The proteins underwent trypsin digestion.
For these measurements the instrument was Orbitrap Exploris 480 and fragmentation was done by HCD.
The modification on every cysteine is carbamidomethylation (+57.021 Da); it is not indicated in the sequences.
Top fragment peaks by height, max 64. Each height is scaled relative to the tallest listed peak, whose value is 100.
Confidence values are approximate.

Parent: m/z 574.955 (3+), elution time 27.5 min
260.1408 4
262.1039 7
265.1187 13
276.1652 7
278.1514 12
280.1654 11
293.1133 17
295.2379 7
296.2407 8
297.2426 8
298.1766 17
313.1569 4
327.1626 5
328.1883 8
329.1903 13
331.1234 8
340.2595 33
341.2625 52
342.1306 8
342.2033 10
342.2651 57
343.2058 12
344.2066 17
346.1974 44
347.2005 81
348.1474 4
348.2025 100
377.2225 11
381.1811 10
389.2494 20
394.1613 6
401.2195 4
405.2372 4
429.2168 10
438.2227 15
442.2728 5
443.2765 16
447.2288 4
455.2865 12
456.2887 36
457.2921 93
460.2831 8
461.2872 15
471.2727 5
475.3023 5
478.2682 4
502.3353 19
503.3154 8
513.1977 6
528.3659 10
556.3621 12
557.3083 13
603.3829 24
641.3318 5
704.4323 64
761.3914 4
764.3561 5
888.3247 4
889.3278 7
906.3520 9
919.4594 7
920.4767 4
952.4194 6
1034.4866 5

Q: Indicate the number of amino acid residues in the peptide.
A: 15 residues.

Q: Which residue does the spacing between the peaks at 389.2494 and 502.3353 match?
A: Gap 113.0859: leucine or isoleucine (L/I), residue mass 113.0841.

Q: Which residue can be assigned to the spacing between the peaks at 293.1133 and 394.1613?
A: The gap comes to 101.0480. The residue that fits is threonine (T), residue mass 101.0477.

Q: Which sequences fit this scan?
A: YETPEDNGITTLLTR
Certainty: almost certain, 99%
Not ruled out: -

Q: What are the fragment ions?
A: 276.1652 = y_2 +TR | 389.2494 = y_3 +L | 502.3353 = y_4 +L | 603.3829 = y_5 +T | 704.4323 = y_6 +T | 293.1133 = b_2 +YE | 394.1613 = b_3 +T | 906.3520 = b_8 | 344.2066 = y_6-NH3^2 | 889.3278 = b_8-NH3 | 265.1187 = a_2

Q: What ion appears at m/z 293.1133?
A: Ion b_2 is the peak at m/z 293.1133: the first 2 residues (YE), charge 1+.

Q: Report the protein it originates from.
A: Peptidase M16 (BHS09_05870, A0AAE6FWR2), residues 563 to 577 (shared; other genes: 1).

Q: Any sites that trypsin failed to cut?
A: It has none.

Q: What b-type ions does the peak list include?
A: b2, b3 and b8.